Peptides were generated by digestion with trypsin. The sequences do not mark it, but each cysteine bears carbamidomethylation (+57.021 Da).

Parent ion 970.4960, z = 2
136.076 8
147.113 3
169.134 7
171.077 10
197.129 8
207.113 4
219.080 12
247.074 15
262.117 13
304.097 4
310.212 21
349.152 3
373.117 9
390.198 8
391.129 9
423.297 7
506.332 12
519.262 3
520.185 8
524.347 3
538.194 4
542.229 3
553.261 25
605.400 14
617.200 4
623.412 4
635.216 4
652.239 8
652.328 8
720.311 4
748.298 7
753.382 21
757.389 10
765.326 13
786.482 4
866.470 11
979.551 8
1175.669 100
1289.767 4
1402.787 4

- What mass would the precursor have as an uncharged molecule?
  In daltons, 1938.977, from (m/z − 1.00728) × 2.

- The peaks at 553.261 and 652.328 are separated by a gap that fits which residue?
  The interval measures 99.067 and matches valine (V), residue mass 99.068.

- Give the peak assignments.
  147.113 y1 +K; 390.198 y3 +QD; 553.261 y4 +Y; 652.328 y5 +V; 753.382 y6 +T; 866.470 y7 +I; 979.551 y8 +I; 1175.669 y10 +PV; 1402.787 y12 +NI; 247.074 b2 +DM; 304.097 b3 +G; 391.129 b4 +S; 538.194 b5 +F; 652.239 b6 +N; 765.326 b7 +I; 373.117 b4-H2O; 520.185 b5-H2O; 635.216 b6-NH3; 748.298 b7-NH3; 219.080 a2; 169.134 int(PV-CO); 197.129 int(PV); 262.117 int(FN); 310.212 int(IPV); 349.152 int(SFN); 423.297 int(IPVI); 524.347 int(PVIIT); 623.412 int(PVIITV); 136.076 imm. Y

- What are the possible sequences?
  1. DMGSFNIPVIITVYQDK, 99%

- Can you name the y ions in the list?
  y1, y3, y4, y5, y6, y7, y8, y10 and y12.

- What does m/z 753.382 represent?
  Ion: y6. m/z: 753.382. Corresponds to the last 6 residues (TVYQDK), charge 1+.

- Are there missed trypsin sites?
  No site was missed.

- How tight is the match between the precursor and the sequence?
  The m/z calculates to 970.4953, so the error is +0.7 ppm.